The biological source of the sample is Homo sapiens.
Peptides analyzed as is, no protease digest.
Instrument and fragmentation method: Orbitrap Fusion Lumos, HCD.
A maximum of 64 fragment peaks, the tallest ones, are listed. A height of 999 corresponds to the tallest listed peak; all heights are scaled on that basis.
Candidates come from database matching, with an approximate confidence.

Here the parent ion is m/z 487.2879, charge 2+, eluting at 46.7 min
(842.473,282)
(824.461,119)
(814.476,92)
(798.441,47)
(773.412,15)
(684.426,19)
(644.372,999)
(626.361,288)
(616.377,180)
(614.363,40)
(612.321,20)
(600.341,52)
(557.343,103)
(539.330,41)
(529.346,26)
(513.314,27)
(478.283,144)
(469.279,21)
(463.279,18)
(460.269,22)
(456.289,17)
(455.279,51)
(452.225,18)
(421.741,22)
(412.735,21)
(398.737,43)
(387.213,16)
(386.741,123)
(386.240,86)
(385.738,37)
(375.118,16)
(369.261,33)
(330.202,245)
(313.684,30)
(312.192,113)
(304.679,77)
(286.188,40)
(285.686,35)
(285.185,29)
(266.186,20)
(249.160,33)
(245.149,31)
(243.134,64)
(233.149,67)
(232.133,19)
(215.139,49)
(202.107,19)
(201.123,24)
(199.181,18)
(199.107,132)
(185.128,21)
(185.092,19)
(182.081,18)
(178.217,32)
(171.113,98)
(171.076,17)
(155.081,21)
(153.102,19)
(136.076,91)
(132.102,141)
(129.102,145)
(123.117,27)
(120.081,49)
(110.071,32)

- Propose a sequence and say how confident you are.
  RVLSTSPTI [0.99]

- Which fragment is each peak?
  132.102,y1
233.149,y2
330.202,y3
369.261,b3
456.289,b4
557.343,b5
644.372,b6
842.473,b8
421.741,b8++
215.139,y2-H2O
312.192,y3-H2O
539.330,b5-H2O
626.361,b6-H2O
313.684,b6-H2O++
824.461,b8-H2O
412.735,b8-H2O++
529.346,a5
616.377,a6
814.476,a8
478.283,prec-H2O++
171.113,PT-CO internal
185.092,SP internal
199.107,PT internal
201.123,LS internal

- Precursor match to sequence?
  Calculation gives m/z 487.2875, hence an error of +0.9 ppm.

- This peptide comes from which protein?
  IQ domain-containing protein E (IQCE, Q6IPM2), residues 317 to 325.

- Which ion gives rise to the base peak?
  m/z 644.372 is labelled b6, which refers to the first 6 residues (RVLSTS), charge 1+.